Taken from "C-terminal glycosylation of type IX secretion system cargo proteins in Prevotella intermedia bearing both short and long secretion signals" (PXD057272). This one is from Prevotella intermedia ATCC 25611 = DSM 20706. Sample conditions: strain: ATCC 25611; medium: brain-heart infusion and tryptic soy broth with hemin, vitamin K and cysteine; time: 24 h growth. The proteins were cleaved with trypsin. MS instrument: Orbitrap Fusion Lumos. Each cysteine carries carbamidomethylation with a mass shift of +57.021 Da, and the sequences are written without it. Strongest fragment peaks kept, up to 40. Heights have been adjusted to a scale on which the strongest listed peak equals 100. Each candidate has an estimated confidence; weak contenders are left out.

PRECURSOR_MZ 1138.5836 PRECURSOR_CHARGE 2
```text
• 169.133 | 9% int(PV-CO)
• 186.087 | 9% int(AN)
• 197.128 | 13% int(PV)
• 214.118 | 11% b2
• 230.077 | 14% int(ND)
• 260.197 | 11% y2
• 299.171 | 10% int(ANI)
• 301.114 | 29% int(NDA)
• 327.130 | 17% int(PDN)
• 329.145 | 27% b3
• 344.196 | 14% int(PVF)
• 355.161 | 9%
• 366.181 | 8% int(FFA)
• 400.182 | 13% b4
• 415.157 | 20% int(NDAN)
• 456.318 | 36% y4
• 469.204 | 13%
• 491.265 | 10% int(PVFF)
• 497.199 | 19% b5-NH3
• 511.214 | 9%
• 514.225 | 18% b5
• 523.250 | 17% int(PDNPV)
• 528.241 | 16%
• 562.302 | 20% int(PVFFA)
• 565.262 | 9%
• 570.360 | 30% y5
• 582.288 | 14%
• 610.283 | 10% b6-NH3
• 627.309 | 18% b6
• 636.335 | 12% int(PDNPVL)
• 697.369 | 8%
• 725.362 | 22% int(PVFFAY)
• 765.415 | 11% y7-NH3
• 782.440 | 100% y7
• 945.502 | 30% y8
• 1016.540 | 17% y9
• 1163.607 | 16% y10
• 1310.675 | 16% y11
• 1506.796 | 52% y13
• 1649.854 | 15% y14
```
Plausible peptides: {"VNDANIE(+14.02)PVFFAYPDNPVLK": "90%"}
Mods: methylation on E7 | Formula: C107H158N24O31 | Monoisotopic mass: 2275.1525 Da | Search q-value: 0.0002